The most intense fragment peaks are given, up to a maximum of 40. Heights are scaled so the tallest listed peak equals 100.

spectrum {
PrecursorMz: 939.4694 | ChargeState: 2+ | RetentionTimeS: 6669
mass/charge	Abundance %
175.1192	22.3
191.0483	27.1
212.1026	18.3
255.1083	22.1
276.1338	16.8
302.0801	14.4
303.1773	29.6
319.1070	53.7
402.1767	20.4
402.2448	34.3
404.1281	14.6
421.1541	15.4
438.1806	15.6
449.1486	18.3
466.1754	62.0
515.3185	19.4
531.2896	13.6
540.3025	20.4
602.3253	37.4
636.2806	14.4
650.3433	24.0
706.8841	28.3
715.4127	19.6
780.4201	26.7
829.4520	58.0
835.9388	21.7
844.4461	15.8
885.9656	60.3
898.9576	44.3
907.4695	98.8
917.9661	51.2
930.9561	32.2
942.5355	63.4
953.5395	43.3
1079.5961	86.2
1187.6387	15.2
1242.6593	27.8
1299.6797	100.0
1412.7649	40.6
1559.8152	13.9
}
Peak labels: 175.1192 (y1) | 303.1773 (y3) | 402.2448 (y4) | 531.2896 (y5) | 602.3253 (y6) | 715.4127 (y7) | 829.4520 (y8) | 942.5355 (y9) | 1079.5961 (y10) | 540.3025 (y10++) | 1242.6593 (y11) | 1299.6797 (y12) | 650.3433 (y12++) | 1412.7649 (y13) | 706.8841 (y13++) | 780.4201 (y14++) | 844.4461 (y15++) | 191.0483 (b1) | 319.1070 (b2) | 466.1754 (b3) | 636.2806 (b5) | 835.9388 (y15-NH3++) | 255.1083 (b2-CH4SO) | 302.0801 (b2-NH3) | 402.1767 (b3-CH4SO) | 449.1486 (b3-NH3) | 438.1806 (a3) | 907.4695 (prec-CH4SO++) | 930.9561 (prec-NH3++) | 276.1338 (internal QF)
Candidates:
1. [Carbamyl]-M[Oxidation]QFLGYHLNIAEVGAR - 90%
Modifications: carbamylation on the N-terminus and oxidation on M1; Elemental formula: C83H128N24O24S; Monoisotopic mass: 1876.9254 Da; Matched intensity: 78%; Bond coverage: 14 of 15; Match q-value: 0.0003; Protein: Vitellogenin (NEMVEDRAFT_v1g205229, A7S177); Protein's organism: Nematostella vectensis; Observed mass: 1876.924 Da

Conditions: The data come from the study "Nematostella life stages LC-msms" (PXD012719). Origin (species): Nematostella vectensis. Peptides were produced with trypsin as the protease. The peptide ions were fragmented by HCD; the mass spectrometer was Q Exactive.